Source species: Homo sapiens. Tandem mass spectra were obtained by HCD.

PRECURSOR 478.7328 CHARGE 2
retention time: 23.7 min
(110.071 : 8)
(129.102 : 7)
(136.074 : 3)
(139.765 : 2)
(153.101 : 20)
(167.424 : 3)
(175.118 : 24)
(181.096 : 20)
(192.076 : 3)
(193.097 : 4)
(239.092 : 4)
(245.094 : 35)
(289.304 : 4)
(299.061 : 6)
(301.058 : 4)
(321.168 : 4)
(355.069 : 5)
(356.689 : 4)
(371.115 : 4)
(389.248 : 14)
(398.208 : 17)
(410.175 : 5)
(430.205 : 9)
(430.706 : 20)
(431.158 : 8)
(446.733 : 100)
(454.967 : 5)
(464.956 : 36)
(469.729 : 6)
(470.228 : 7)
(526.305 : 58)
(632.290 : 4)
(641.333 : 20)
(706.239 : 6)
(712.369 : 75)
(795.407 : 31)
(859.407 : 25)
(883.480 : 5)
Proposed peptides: {"PM[+15.9949]ADHTLR": 0.99}
Molecular formula: C39H65N13O13S
Monoisotopic mass: 955.4546 Da
Cleavages seen: 6 of 7
Organism: Homo sapiens
Precursor neutral mass: 955.451 Da
Stretches of unproven order: T6-L7
Identified fragments: 446.73 p-CH4SO++, 712.37 y6+, 526.31 y4+, 245.09 b2+, 795.41 y7-CH4SO+, 859.41 y7+, 175.12 y1+, 181.10 b2-CH4SO+, 641.33 y5+, 398.21 y7-CH4SO++, 389.25 y3+, 430.21 y7++, 431.16 b4+, 110.07 immonium H, 470.23 p-H2O++ 13C, 469.73 p-H2O++, 321.17 y5++, 356.69 y6++